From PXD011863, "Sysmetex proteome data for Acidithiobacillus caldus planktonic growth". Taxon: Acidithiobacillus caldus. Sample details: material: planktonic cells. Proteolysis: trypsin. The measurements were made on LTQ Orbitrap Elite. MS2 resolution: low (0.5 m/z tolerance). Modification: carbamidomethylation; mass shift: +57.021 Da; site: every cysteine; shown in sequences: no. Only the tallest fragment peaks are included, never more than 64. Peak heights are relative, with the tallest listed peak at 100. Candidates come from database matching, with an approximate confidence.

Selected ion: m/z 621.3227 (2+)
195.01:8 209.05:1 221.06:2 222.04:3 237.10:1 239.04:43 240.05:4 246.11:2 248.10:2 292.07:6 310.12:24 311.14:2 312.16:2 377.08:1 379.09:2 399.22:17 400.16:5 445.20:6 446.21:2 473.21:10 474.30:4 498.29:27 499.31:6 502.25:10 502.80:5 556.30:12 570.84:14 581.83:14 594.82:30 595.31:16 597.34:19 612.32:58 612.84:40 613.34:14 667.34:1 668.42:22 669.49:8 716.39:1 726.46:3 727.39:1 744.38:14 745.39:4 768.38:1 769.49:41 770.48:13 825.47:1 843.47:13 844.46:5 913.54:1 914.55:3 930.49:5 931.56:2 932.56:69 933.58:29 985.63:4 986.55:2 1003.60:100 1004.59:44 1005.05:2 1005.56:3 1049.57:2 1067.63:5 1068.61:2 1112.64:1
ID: THAYTAVVSHR
Confidence: 0.99
Modified residues: none
Elemental formula: C54H84N18O16
Theoretical neutral mass: 1240.6313 Da
Error: -0.3 ppm
Share of listed intensity explained: 80%
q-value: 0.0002
Taxon: Acidithiobacillus caldus
Precursor neutral mass: 1240.631 Da
Stretches of unproven order: none
Fragment ions:
  221.06 b2-H2O
  239.04 b2
  292.07 b3-H2O
  310.12 b3
  312.16 y2
  399.22 y3
  400.16 y3 isotope
  445.20 a4
  473.21 b4
  474.30 b4 isotope
  498.29 y4
  499.31 y4 isotope
  502.25 y9^2
  556.30 b5-H2O
  570.84 y10^2
  597.34 y5
  612.32 precursor-H2O^2
  668.42 y6
  669.49 y6 isotope
  726.46 b7-H2O
  744.38 b7
  745.39 b7 isotope
  769.49 y7
  770.48 y7 isotope
  825.47 b8-H2O
  843.47 b8
  844.46 b8 isotope
  914.55 y8-H2O
  930.49 b9
  931.56 b9 isotope
  932.56 y8
  933.58 y8 isotope
  985.63 y9-H2O
  1003.60 y9
  1004.59 y9 isotope
  1049.57 b10-H2O
  1067.63 b10
  1068.61 b10 isotope